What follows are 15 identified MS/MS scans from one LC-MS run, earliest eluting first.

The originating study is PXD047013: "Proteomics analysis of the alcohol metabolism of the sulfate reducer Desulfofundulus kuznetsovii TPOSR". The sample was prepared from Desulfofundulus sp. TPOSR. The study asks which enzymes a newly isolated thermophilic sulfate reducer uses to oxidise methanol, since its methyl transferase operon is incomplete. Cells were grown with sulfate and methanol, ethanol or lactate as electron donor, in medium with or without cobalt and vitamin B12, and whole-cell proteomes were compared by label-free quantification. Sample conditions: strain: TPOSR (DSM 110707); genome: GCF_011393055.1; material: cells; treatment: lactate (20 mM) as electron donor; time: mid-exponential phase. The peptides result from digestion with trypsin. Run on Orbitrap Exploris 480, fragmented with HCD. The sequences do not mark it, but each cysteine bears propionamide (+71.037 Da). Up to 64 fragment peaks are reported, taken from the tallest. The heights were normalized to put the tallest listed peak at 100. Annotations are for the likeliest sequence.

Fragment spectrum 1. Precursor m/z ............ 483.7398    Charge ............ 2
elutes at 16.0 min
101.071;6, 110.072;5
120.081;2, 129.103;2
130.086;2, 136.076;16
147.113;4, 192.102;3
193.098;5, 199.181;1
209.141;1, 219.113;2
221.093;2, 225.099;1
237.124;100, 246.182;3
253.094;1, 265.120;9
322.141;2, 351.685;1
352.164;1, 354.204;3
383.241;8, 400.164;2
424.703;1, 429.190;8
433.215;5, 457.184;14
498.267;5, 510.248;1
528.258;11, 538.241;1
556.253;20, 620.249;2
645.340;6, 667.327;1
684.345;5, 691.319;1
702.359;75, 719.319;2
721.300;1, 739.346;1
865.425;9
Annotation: y1 at 147.113, y2 at 246.182, y3 at 383.241, y4 at 498.267, y5 at 645.340, y6 at 702.359, y6++ at 351.685, y7 at 865.425, y7++ at 433.215, b2 at 265.120, b3 at 322.141, b6 at 721.300, y1-H2O at 129.103, y1-NH3 at 130.086, y6-H2O at 684.345, y7-NH3++ at 424.703, a2 at 237.124, int. YG-CO at 193.098, int. YG at 221.093, int. DH-CO at 225.099, int. DH at 253.094, int. DHV at 352.164, int. FDH at 400.164, int. GFDH at 457.184, imm. H at 110.072, imm. F at 120.081, imm. Y at 136.076
Top candidate: TYGFDHVK 99%
Chemical formula: C45H63N11O13
Monoisotopic mass: 965.4607 Da
Share of listed intensity explained: 81%
From protein: Thymidylate synthase (SAMN02745219_02458, A0A1M6IZ61)
Position in protein: 132-139

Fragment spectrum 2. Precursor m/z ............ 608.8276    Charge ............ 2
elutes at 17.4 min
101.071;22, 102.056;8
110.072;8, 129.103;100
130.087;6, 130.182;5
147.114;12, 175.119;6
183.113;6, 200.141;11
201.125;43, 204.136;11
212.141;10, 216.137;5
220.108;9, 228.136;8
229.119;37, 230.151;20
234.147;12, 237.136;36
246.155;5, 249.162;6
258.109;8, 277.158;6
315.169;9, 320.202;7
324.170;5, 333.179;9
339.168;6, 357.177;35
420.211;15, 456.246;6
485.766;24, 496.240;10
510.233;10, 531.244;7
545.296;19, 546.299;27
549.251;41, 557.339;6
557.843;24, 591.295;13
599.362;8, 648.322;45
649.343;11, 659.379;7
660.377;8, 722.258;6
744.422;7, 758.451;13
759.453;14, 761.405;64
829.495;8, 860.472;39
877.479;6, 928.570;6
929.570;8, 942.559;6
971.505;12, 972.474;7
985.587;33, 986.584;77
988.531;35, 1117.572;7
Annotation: y1 at 147.114, y2 at 234.147, y4 at 420.211, y5 at 549.251, y6 at 648.322, y7 at 761.405, y8 at 860.472, y9 at 988.531, y10 at 1117.572, b2 at 229.119, b3 at 357.177, b4 at 456.246, y1-H2O at 129.103, y1-NH3 at 130.087, y2-H2O at 216.137, y5-H2O at 531.244, y9-NH3 at 971.505, y9-H2O++ at 485.766, b3-H2O at 339.168, a2 at 201.125, int. QV-CO at 200.141, int. QV at 228.136, int. EQ at 258.109, imm. Q at 101.071, imm. E at 102.056
Top candidate: VEQVLVEGESK 99%
Chemical formula: C52H89N13O20
Monoisotopic mass: 1215.6347 Da
Share of listed intensity explained: 55%
From protein: tRNA-2-methylthio-N(6)-dimethylallyladenosine synthase (miaB, A0A1M6BN26)
Position in protein: 387-397

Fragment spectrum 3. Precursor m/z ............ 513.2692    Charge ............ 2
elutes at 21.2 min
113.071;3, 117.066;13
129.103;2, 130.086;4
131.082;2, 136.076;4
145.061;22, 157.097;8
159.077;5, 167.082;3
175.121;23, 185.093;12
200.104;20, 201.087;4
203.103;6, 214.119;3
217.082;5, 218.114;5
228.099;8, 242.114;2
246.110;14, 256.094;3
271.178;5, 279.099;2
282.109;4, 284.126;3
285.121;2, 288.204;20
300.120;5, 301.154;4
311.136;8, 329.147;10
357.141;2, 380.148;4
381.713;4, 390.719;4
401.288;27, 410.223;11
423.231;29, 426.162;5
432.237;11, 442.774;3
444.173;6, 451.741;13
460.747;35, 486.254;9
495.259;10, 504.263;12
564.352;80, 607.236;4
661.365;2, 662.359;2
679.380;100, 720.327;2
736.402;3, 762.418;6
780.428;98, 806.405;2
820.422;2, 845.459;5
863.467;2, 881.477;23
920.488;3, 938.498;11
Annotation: y1 at 175.121, y2 at 288.204, y3 at 401.288, y4 at 564.352, y5 at 679.380, y6 at 780.428, y6++ at 390.719, y7 at 881.477, y8 at 938.498, b2 at 145.061, b3 at 246.110, y2-NH3 at 271.178, y5-H2O at 661.365, y5-NH3 at 662.359, y6-H2O at 762.418, y6-H2O++ at 381.713, y7-H2O at 863.467, y7-H2O++ at 432.237, y8-H2O at 920.488, y8-H2O++ at 460.747, b3-H2O at 228.099, b4-H2O at 329.147, b5-H2O at 444.173, b6-H2O at 607.236, b7-H2O at 720.327, a2 at 117.066, a3 at 218.114, p-H2O++ at 504.263, int. GT-CO at 131.082, int. GT at 159.077, int. TT-H2O at 185.093, int. TT at 203.103, int. TD at 217.082, int. DY at 279.099, int. TDY at 380.148, imm. Y at 136.076
Top candidate: SGTTDYIIR 99%
Chemical formula: C44H72N12O16
Monoisotopic mass: 1024.5189 Da
Share of listed intensity explained: 77%
From protein: Protein-export membrane protein SecF (secF, A0A1M6H7T1)
Position in protein: 73-81

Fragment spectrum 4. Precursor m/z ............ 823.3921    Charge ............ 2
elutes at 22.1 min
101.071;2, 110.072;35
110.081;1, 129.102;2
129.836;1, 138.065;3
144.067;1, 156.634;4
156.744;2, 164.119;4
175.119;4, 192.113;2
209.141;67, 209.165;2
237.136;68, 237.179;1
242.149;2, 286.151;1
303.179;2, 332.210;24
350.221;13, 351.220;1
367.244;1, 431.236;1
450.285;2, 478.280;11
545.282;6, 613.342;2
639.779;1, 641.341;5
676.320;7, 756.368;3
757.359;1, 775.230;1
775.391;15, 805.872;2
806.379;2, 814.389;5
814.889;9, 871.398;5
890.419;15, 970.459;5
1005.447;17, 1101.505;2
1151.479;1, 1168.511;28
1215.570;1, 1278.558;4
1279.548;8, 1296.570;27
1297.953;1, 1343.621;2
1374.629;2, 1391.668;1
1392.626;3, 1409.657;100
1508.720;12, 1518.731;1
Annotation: y1 at 175.119, y2 at 303.179, y3 at 431.236, y4 at 545.282, y5 at 676.320, y6 at 775.391, y7 at 890.419, y8 at 1005.447, y9 at 1168.511, y10 at 1296.570, y11 at 1409.657, y12 at 1508.720, b2 at 237.136, b3 at 350.221, b4 at 478.280, b5 at 641.341, b6 at 756.368, b7 at 871.398, b8 at 970.459, b9 at 1101.505, b11 at 1343.621, y2-NH3 at 286.151, y9-NH3 at 1151.479, y10-H2O at 1278.558, y10-NH3 at 1279.548, y10-H2O++ at 639.779, y11-NH3 at 1392.626, b3-H2O at 332.210, a2 at 209.141, a4 at 450.285, p-H2O++ at 814.389, p-NH3++ at 814.889, int. LQ at 242.149, imm. Q at 101.071, imm. H at 110.072
Top candidate: HVLQYDDVMNQQR 99%
Chemical formula: C69H108N22O23S
Monoisotopic mass: 1644.7678 Da
Share of listed intensity explained: 93%

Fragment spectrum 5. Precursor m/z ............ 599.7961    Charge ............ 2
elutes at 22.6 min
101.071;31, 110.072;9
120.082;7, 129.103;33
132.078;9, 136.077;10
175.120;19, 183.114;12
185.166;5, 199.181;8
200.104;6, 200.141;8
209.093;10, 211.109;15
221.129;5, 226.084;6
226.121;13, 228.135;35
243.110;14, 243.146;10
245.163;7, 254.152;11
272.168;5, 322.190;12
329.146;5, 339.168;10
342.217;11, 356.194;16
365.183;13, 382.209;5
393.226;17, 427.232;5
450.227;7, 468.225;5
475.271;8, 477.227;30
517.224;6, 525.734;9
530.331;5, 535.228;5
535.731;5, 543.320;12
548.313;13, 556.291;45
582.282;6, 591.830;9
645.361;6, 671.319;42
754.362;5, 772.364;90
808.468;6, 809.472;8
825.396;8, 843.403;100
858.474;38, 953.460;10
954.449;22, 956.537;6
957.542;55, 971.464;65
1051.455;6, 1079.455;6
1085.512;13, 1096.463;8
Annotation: y1 at 175.120, y2 at 322.190, y3 at 393.226, y4 at 556.291, y5 at 671.319, y6 at 772.364, y7 at 843.403, y8 at 971.464, y9 at 1085.512, b2 at 228.135, b3 at 356.194, b4 at 427.232, y6-H2O at 754.362, y7-H2O at 825.396, y8-H2O at 953.460, y8-H2O++ at 477.227, b2-NH3 at 211.109, b3-NH3 at 339.168, a2 at 200.141, int. QA at 200.104, int. NQ at 243.110, imm. Q at 101.071, imm. F at 120.082, imm. Y at 136.077
Top candidate: LNQATDYAFR 90%
Chemical formula: C53H79N15O17
Monoisotopic mass: 1197.5778 Da
Share of listed intensity explained: 59%

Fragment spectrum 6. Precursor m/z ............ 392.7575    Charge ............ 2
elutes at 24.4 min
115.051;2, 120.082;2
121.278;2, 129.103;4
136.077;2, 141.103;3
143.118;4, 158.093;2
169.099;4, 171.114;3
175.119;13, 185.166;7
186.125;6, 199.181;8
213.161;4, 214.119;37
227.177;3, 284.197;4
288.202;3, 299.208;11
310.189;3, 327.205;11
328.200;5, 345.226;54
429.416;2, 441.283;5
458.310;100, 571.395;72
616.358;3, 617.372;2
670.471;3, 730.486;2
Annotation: y1 at 175.119, y2 at 288.202, y3 at 345.226, y4 at 458.310, y5 at 571.395, b2 at 115.051, b3 at 214.119, b4 at 327.205, y1-NH3 at 158.093, y3-NH3 at 328.200, y4-NH3 at 441.283, a3 at 186.125, a4 at 299.208, int. IG-CO at 143.118, int. IG at 171.114, int. VI-CO at 185.166, int. II-CO at 199.181, int. VI at 213.161, int. II at 227.177, int. IIG at 284.197
Top candidate: GGVIIGIR 99%
Chemical formula: C35H65N11O9
Monoisotopic mass: 783.4967 Da
Share of listed intensity explained: 92%
From protein: Signal recognition particle receptor FtsY (ftsY, A0A6N7INY9)
Position in protein: 262-269

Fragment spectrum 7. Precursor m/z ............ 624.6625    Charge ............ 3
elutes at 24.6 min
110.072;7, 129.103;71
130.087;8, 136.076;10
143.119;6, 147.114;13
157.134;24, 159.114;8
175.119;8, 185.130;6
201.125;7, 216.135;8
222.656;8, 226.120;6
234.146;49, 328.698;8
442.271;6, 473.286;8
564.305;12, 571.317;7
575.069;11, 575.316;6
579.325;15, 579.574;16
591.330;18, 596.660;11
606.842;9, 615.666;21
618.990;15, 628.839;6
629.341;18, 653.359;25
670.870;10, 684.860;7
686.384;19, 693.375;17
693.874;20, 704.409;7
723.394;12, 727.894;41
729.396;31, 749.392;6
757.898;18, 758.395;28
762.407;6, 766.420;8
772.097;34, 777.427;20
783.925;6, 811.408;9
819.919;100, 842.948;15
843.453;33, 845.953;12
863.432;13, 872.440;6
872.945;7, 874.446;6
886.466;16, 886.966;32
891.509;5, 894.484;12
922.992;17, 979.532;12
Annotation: y1 at 147.114, y2 at 234.146, b5 at 591.330, b6 at 704.409, b13++ at 762.407, b14++ at 819.919, b15++ at 863.432, y1-H2O at 129.103, y1-NH3 at 130.087, y2-H2O at 216.135, b14-NH3++ at 811.408, p-NH3+++ at 618.990, imm. Y at 136.076
Top candidate: RITGYLSTVDRFNDSK 90%
Chemical formula: C81H130N24O27
Monoisotopic mass: 1870.9537 Da
Share of listed intensity explained: 32%

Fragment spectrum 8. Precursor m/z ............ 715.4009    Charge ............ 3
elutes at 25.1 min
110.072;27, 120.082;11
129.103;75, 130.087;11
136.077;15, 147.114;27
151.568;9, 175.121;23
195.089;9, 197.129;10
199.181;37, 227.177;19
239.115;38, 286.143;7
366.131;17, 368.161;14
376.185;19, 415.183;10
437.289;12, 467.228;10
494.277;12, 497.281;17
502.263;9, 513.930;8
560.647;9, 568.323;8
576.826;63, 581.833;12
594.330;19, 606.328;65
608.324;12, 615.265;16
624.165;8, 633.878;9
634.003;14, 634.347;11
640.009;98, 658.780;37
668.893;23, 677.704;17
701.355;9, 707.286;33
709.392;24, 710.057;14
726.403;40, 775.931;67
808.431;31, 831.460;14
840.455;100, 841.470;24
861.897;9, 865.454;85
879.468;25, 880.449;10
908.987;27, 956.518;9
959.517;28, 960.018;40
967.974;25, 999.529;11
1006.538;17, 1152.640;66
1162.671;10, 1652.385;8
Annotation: y1 at 147.114, y4 at 376.185, y7 at 701.355, y9 at 956.518, y11 at 1152.640, y11++ at 576.826, y13++ at 668.893, y14++ at 726.403, y15++ at 775.931, y16++ at 840.455, y17++ at 908.987, y17+++ at 606.328, y18++ at 959.517, y18+++ at 640.009, y19+++ at 677.704, b2 at 227.177, b5 at 594.330, b7 at 808.431, b8 at 879.468, b19++ at 999.529, y1-H2O at 129.103, y1-NH3 at 130.087, y11-NH3++ at 568.323, y16-H2O++ at 831.460, a2 at 199.181, p-H2O+++ at 709.392, int. PV at 197.129, int. TH at 239.115, int. VDA at 286.143, int. THE at 368.161, int. EVDA at 415.183, int. THEV at 467.228, imm. H at 110.072, y18++ M+1 at 960.018
Top candidate: LITHEVDALPVVRPVEGGDK 99%
Chemical formula: C95H158N26O30
Monoisotopic mass: 2143.1637 Da
Share of listed intensity explained: 68%
From protein: CBS domain-containing protein (SAMN02745219_00019, A0A1M6A5Q1)
Position in protein: 167-186

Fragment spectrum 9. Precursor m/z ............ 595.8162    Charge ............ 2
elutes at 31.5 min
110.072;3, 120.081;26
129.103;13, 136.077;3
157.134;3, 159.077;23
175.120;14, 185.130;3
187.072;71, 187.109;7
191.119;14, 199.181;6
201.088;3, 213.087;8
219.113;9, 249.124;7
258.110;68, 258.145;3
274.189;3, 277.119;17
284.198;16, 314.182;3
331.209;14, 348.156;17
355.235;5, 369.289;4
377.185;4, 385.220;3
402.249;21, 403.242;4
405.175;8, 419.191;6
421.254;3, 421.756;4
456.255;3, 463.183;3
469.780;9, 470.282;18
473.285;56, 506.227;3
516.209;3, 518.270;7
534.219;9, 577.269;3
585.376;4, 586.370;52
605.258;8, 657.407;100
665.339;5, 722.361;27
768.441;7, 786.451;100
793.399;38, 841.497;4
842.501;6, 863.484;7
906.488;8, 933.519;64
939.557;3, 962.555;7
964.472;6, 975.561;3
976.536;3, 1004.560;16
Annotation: y1 at 175.120, y2 at 274.189, y3 at 331.209, y4 at 402.249, y5 at 473.285, y6 at 586.370, y7 at 657.407, y8 at 786.451, y9 at 933.519, y10 at 1004.560, b2 at 187.072, b3 at 258.110, b4 at 405.175, b5 at 534.219, b6 at 605.258, y3-NH3 at 314.182, y4-NH3 at 385.220, y5-NH3 at 456.255, y8-H2O at 768.441, b5-H2O at 516.209, a2 at 159.077, a4 at 377.185, a5 at 506.227, a6 at 577.269, int. AI-CO at 157.134, int. AI at 185.130, int. AF-CO at 191.119, int. EA at 201.088, int. AF at 219.113, int. FE-CO at 249.124, int. FE at 277.119, int. AFE at 348.156, imm. F at 120.081
Top candidate: DAAFEAIAAGVR 99%
Chemical formula: C52H83N15O17
Monoisotopic mass: 1189.6091 Da
Share of listed intensity explained: 75%
From protein: Succinate--CoA ligase [ADP-forming] subunit alpha (sucD, A0A1M6BJV2)
Position in protein: 80-91

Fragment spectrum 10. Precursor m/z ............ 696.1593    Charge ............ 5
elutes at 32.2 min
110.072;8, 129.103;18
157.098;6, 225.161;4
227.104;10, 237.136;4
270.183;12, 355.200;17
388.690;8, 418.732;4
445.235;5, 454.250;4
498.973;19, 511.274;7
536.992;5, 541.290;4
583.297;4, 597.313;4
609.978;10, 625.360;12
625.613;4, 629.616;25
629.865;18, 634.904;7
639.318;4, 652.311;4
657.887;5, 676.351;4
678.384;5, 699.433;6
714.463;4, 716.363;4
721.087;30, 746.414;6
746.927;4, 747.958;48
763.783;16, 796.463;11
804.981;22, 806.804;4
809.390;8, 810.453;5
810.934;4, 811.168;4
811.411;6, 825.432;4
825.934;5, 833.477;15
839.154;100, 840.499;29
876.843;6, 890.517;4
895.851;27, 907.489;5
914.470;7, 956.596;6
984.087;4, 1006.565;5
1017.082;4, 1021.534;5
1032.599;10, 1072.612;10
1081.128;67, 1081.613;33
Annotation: y5 at 597.313, y11++ at 652.311, y12++ at 716.363, y13++ at 809.390, y15++ at 914.470, y15+++ at 609.978, b2 at 237.136, b6 at 639.318, b7++ at 388.690, b8++ at 445.235, b10++ at 583.297, b14++ at 825.432, imm. H at 110.072, b14++ M+1 at 825.934
Top candidate: HVDSTVHLFEKWGLPIWKDENGKYVHEGR 90%
Chemical formula: C160H234N44O44
Monoisotopic mass: 3475.7426 Da
Share of listed intensity explained: 10%

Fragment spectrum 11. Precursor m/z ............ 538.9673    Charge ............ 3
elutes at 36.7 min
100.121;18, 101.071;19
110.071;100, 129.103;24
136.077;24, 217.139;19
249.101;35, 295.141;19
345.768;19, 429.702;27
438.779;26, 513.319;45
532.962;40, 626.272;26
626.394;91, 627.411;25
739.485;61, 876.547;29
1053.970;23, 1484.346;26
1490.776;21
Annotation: y4 at 513.319, y5 at 626.394, y6 at 739.485, y7 at 876.547, y7++ at 438.779, b5 at 626.272, b2-H2O at 249.101, b7-H2O++ at 429.702, p-H2O+++ at 532.962, imm. Q at 101.071, imm. H at 110.071
Top candidate: EHMDIIHLLQIPR 90%
Chemical formula: C72H119N21O19S
Monoisotopic mass: 1613.8712 Da
Share of listed intensity explained: 70%
From protein: Selenocysteine-specific elongation factor (SAMN02745219_02517, A0A1M6J5V9)
Position in protein: 97-109

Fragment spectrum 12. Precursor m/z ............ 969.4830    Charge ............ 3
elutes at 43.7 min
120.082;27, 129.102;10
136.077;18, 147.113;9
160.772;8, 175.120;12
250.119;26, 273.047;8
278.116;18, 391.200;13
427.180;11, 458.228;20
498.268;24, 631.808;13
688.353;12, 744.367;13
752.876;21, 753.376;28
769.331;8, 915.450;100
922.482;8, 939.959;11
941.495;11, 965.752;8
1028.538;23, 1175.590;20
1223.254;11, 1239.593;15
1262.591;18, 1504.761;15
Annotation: y1 at 147.113, y8 at 915.450, y8++ at 458.228, y9 at 1028.538, y10 at 1175.590, b2 at 278.116, b3 at 391.200, b10 at 1262.591, b10++ at 631.808, b11++ at 688.353, b12 at 1504.761, b12++ at 752.876, b15++ at 939.959, y1-H2O at 129.102, b6-NH3 at 744.367, a2 at 250.119, imm. F at 120.082, imm. Y at 136.077, b12++ M+1 at 753.376
Top candidate: NYLQEITRDEIEVQFLPAEEVNEK 90%
Chemical formula: C128H200N32O45
Monoisotopic mass: 2905.4345 Da
Share of listed intensity explained: 77%
From protein: Chromosomal replication initiator protein DnaA (dnaA, A0A1M6D235)
Position in protein: 66-89

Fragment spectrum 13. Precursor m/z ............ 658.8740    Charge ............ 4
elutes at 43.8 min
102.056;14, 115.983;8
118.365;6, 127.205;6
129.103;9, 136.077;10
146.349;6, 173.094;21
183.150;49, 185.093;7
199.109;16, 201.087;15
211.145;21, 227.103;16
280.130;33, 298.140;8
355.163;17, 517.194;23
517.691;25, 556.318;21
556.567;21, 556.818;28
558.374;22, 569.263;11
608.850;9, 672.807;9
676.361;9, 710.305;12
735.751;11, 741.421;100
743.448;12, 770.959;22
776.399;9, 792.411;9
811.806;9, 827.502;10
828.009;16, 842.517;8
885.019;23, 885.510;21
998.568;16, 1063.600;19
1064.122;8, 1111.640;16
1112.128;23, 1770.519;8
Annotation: y5 at 558.374, y14++ at 770.959, y15++ at 827.502, y16++ at 885.019, y18++ at 998.568, y20++ at 1111.640, y20+++ at 741.421, y22++++ at 608.850, b2 at 201.087, b3 at 298.140, y1-H2O at 129.103, y10-H2O++ at 556.318, b3-H2O at 280.130, a1 at 102.056, a2 at 173.094, int. PL-CO at 183.150, int. PE-CO at 199.109, int. PL at 211.145, int. PE at 227.103, int. PEQ at 355.163, int. PEQVD at 569.263, y10-H2O++ M+1 at 556.818, y15++ M+1 at 828.009
Top candidate: EAPLPEQVDLGLLKEEAELALARK 90%
Chemical formula: C117H198N30O38
Monoisotopic mass: 2631.4483 Da
Share of listed intensity explained: 65%
From protein: Arginine--tRNA ligase (argS, A0A1M6KBN1)
Position in protein: 458-481

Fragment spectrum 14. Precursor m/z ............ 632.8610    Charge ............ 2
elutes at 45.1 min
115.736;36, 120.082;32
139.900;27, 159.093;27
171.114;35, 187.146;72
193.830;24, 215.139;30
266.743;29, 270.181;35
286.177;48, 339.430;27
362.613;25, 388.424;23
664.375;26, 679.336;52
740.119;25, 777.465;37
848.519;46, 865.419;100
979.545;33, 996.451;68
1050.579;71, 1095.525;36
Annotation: y5 at 664.375, y6 at 777.465, y8 at 979.545, y9 at 1050.579, b2 at 215.139, b3 at 286.177, a2 at 187.146, imm. F at 120.082
Top candidate: TLAMALQFLTR 90%
Chemical formula: C57H97N15O15S
Monoisotopic mass: 1263.7009 Da
Share of listed intensity explained: 36%
From protein: Adenosylcobinamide-GDP ribazoletransferase (cobS, A0A1M6BA72)
Position in protein: 4-14

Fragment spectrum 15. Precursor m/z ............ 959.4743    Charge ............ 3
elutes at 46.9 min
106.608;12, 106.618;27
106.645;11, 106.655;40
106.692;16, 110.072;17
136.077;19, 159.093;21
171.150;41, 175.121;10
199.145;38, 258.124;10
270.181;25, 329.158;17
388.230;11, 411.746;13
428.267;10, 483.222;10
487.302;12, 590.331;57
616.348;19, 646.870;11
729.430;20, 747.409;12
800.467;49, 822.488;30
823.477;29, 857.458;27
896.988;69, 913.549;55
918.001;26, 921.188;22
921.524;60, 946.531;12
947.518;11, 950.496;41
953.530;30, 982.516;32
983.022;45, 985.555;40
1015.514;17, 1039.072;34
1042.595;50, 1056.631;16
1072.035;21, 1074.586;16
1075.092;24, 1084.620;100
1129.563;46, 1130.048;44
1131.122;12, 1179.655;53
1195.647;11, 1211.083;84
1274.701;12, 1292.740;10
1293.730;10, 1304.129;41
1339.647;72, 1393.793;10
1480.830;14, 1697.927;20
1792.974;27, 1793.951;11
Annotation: y1 at 175.121, y7 at 823.477, y11 at 1292.740, y11++ at 646.870, y13++ at 747.409, y15++ at 857.458, y16++ at 950.496, y18++ at 1072.035, y19++ at 1129.563, y20++ at 1211.083, y21++ at 1304.129, y22++ at 1339.647, b2 at 199.145, b3 at 270.181, a2 at 171.150, imm. Y at 136.077, imm. W at 159.093
Top candidate: VVAWYDNEWGYSNRVVDTALYLSR 90%
Chemical formula: C132H190N34O39
Monoisotopic mass: 2875.3929 Da
Share of listed intensity explained: 30%
From protein: Glyceraldehyde-3-phosphate dehydrogenase (SAMN02745219_00963, A0A1M6DLS5)
Position in protein: 309-332